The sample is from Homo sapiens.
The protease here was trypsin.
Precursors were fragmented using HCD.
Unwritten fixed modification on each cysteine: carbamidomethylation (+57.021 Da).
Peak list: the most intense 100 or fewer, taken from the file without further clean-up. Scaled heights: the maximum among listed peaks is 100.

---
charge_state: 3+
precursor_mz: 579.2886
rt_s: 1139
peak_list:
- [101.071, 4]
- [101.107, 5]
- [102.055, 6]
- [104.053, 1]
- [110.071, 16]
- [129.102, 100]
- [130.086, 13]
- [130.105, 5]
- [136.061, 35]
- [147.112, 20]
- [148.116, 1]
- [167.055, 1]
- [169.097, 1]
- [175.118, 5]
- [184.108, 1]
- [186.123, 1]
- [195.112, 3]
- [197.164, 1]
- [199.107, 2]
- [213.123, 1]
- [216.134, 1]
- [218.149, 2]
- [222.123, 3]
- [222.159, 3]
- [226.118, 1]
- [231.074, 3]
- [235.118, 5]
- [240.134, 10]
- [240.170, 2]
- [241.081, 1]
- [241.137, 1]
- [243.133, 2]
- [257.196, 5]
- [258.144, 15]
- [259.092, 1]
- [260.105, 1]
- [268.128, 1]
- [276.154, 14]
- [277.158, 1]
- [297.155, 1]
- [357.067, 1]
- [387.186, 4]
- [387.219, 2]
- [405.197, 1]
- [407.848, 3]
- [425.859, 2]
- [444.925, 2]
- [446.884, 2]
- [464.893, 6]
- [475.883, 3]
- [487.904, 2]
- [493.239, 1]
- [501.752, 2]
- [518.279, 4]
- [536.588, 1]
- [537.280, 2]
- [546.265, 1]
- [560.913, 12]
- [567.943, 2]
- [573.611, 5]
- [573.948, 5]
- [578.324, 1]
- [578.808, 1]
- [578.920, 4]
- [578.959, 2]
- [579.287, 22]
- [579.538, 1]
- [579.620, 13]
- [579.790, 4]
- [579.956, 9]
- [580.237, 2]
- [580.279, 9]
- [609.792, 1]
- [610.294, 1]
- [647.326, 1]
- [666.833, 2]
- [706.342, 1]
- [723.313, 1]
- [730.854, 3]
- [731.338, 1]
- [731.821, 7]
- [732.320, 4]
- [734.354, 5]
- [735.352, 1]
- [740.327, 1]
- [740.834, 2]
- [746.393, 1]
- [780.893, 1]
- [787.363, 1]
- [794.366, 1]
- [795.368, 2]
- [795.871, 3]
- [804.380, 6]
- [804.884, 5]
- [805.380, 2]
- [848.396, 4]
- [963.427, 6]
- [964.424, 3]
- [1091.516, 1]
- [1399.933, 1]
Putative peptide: KKQMEKDNSELEEK
Conf.: near certain
Could also be: none
Calculated monoisotopic mass: 1734.8458 Da | Precursor mass error: -1.1 ppm | Protein: DNA repair protein RAD50 (RAD50, Q92878) | Organism: Homo sapiens | Neutral mass: 1734.844 Da
Peaks accounted for:
| m/z | ion |
|---|---|
| 101.071 | imm. Q |
| 101.107 | a_1 |
| 102.055 | imm. E |
| 104.053 | imm. M |
| 129.102 | b_2^2 |
| 130.086 | y_1-NH3 |
| 147.112 | y_1 |
| 148.116 | y_1 M+1 |
| 240.170 | b_2-NH3 |
| 241.081 | internal EE-H2O |
| 243.133 | internal EL |
| 257.196 | b_2 |
| 258.144 | y_2-H2O |
| 259.092 | internal EE |
| 260.105 | internal QM |
| 276.154 | y_2 |
| 277.158 | y_2 M+1 |
| 387.186 | y_3-H2O |
| 387.219 | b_6^2 |
| 405.197 | y_3 |
| 493.239 | b_8-NH3^2 |
| 501.752 | b_8^2 |
| 518.279 | y_4 |
| 536.588 | y_13^3 |
| 546.265 | y_9^2 |
| 573.611 | parent-NH3^3 |
| 573.948 | parent-NH3^3 M+1 |
| 579.287 | parent^3 |
| 579.620 | parent^3 M+1 |
| 579.956 | parent^3 M+2 |
| 609.792 | b_10^2 |
| 610.294 | b_10^2 M+1 |
| 647.326 | y_5 |
| 730.854 | b_12^2 |
| 731.821 | y_12-NH3^2 |
| 732.320 | y_12-NH3^2 M+1 |
| 734.354 | y_6 |
| 735.352 | y_6 M+1 |
| 740.327 | y_12^2 |
| 740.834 | y_12^2 M+1 |
| 795.368 | b_13^2 |
| 795.871 | y_13-NH3^2 |
| 804.380 | y_13^2 |
| 804.884 | y_13^2 M+1 |
| 805.380 | y_13^2 M+2 |
| 848.396 | y_7 |
| 963.427 | y_8 |
| 964.424 | y_8 M+1 |
| 1091.516 | y_9 |